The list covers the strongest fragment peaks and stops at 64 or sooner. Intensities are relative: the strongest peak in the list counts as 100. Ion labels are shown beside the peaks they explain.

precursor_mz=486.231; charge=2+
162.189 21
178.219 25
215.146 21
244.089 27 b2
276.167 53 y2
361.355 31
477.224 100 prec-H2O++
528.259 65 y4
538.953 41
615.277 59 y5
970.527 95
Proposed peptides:
1. ENLSHDTR [98%]
PTMs: none
Theoretical neutral mass: 970.4468 Da
Intensity explained: 57%
Backbone bonds with an ion: 4 of 7
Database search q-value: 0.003
Measured neutral mass: 970.447 Da
Order not shown by the fragments: E1-N2, H5-D6, T7-R8

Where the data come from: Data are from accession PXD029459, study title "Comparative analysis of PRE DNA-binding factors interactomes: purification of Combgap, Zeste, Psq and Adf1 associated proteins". The sample was prepared from Drosophila melanogaster. Sample details: strain: S2 cells; material: nuclear extract; extract: immunoprecipitation eluate. Proteolysis: trypsin. Measurements were performed with Orbitrap Fusion Lumos as the instrument.